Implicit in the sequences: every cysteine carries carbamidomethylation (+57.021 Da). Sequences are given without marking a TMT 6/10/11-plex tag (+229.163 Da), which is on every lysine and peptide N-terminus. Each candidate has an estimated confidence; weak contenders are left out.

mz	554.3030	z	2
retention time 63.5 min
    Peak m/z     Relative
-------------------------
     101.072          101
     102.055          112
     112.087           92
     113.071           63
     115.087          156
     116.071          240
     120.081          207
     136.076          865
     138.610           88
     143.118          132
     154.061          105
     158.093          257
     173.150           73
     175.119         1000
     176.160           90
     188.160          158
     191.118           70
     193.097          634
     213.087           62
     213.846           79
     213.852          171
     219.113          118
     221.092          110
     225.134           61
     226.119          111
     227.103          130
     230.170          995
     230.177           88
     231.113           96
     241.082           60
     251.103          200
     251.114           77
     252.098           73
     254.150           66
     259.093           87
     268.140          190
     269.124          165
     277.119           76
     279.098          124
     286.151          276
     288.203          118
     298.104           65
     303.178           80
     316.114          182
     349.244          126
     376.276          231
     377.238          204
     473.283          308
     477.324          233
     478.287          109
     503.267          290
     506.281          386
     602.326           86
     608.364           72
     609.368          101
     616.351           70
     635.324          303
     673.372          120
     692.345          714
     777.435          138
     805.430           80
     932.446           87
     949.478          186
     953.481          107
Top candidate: FEEGIQR (confident)
Modifications: only the fixed ones | Molecular formula: C46[13C]4H79N12[15N]O15 | Explained intensity: 47% | Cleavages seen: 6 of 6 | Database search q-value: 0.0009 | Observed mass: 1106.591 Da
Interpreted peaks: {"y1": 175.119, "tag ion": 230.170, "b4": 692.345, "b2": 506.281, "y4": 473.283, "b3": 635.324, "y2-NH3": 286.151, "y1-NH3": 158.093, "imm. F": 120.081, "b1": 377.238, "internal-EEG": 316.114, "a5": 777.435, "a1": 349.244, "imm. E": 102.055, "a2": 478.287, "imm. Q": 101.072, "imm. R-NH3": 112.087, "y5": 602.326, "b5": 805.430, "y2": 303.178, "internal-EEG-H2O": 298.104}

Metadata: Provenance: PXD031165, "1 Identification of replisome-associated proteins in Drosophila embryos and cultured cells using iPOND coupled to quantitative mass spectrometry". Material from Drosophila melanogaster was analysed. Sample details: material: whole embryos; time: 3-5 h after egg laying (post-MZT); extract: iPOND streptavidin pull-down of EdU-labelled nascent chromatin; multiplexed conditions: EdU pulse and thymidine chase replicates. Protease for the digest: trypsin. Fragmentation was carried out by HCD.